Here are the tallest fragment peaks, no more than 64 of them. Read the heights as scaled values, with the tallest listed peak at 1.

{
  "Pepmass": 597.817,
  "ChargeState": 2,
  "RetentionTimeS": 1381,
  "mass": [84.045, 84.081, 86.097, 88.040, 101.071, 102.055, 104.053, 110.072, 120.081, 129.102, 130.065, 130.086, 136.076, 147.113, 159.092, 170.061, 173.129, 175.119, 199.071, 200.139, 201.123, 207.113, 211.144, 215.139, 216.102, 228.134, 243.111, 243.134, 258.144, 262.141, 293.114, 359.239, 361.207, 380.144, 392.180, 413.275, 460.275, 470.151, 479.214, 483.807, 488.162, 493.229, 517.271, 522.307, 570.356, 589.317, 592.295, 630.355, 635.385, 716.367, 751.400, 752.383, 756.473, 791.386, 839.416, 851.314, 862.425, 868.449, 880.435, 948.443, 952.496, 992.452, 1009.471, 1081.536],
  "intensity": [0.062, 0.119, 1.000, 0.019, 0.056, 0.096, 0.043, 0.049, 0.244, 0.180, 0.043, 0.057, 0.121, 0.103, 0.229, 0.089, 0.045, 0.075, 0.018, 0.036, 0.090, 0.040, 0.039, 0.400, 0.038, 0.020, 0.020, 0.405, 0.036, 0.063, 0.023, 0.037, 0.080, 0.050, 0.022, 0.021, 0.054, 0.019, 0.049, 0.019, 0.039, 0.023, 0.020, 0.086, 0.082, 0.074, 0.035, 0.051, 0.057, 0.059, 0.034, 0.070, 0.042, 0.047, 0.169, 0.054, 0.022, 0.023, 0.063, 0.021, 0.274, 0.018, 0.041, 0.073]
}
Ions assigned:
86.097,immonium L/I
243.134,b2
215.139,a2
952.496,y8
129.102,y1-H2O
839.416,y7
136.076,immonium Y
84.081,immonium K-NH3
147.113,y1
102.055,immonium E
201.123,LS internal
361.207,y3
589.317,y5
1081.536,y9
752.383,y6
262.141,y2
84.045,immonium E-H2O
130.086,y1-NH3
460.275,y4
380.144,SYE internal
479.214,SYEV internal
173.129,LS-CO internal
293.114,YE internal
493.229,ELSY internal
392.180,YEV internal
88.040,immonium D
Suggested sequence: IELSYEVVDK, probability 99%
Chemical formula: C54H87N11O19
Monoisotopic mass: 1193.6180 Da
Bonds covered: 9 of 9
Protein: U5 small nuclear ribonucleoprotein 200 kDa helicase (SNRNP200, O75643)
Organism: Homo sapiens
Precursor neutral mass: 1193.619 Da

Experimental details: The sample originates from Homo sapiens. Sample details: run type: fraction series; strain: Hep3B; material: cells; health: hepatocellular carcinoma; method: Q Exactive, data-dependent LC-MS/MS; fraction: fraction 23. Spectra were acquired by HCD fragmentation.